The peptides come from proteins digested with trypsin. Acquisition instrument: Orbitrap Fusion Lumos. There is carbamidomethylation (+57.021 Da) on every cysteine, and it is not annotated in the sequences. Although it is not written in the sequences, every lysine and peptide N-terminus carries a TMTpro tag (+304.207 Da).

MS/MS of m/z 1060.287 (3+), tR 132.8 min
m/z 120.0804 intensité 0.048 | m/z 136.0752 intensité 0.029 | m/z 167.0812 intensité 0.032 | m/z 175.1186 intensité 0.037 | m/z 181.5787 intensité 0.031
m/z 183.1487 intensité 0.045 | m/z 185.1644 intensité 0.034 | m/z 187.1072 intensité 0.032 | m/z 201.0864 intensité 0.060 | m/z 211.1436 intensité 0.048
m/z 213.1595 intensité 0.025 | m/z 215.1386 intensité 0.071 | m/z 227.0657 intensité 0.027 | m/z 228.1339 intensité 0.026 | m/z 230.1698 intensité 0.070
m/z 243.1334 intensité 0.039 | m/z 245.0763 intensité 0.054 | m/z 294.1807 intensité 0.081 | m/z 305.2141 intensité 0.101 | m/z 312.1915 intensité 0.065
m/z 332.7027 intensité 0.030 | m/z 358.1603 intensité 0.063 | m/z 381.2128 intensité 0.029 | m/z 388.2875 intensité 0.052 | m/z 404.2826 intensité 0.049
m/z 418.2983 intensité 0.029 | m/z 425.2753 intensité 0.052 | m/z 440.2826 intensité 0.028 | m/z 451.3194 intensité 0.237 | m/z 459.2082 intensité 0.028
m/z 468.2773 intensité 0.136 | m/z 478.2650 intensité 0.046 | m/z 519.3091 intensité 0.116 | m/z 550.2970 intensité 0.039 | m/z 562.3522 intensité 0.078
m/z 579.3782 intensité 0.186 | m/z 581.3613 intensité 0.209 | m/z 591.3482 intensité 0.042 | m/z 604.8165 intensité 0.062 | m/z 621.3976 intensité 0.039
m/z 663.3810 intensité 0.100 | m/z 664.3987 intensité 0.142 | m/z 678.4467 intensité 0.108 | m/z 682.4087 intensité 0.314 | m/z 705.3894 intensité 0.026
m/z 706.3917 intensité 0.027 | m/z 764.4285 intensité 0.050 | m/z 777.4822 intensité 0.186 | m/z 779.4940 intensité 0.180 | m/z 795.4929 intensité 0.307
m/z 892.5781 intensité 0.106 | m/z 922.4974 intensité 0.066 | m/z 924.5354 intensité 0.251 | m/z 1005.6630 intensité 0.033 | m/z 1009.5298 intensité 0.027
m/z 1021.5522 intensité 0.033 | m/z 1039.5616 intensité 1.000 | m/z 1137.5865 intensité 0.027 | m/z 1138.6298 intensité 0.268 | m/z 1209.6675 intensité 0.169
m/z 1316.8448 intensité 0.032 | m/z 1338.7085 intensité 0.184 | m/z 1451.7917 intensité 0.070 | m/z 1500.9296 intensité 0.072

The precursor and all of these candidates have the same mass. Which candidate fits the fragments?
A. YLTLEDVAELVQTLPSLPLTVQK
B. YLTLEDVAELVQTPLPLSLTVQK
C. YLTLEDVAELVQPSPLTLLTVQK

Answer C: YLTLEDVAELVQPSPLTLLTVQK. Matches (b and y ions) = 16 for A, 16 for B and 18 for C.

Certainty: 0.99
Labelled peaks: y1 at 451.32 | y2 at 579.38 | y3 at 678.45 | y4 at 779.49 | y5 at 892.58 | y6 at 1005.66 | y9 at 1316.84 | y11 at 1500.93 | b1 at 468.28 | b2 at 581.36 | b3 at 682.41 | b4 at 795.49 | b5 at 924.54 | b6 at 1039.56 | b7 at 1138.63 | b8 at 1209.67 | b9 at 1338.71 | b10 at 1451.79 | y2-NH3 at 562.35 | b3-H2O at 664.40 | b4-H2O at 777.48 | b6-H2O at 1021.55 | a1 at 440.28 | int. PL-CO at 183.15 | int. LV-CO at 185.16 | int. AE at 201.09 | int. PL at 211.14 | int. LV at 213.16 | int. LT at 215.14 | int. ED-H2O at 227.07 | int. VQ at 228.13 | int. LE at 243.13 | int. ED at 245.08 | int. PLT-H2O at 294.18 | int. PLT at 312.19 | int. LED at 358.16 | int. PLTL at 425.28 | int. TLED at 459.21 | imm Y at 136.08 | intact tag at 305.21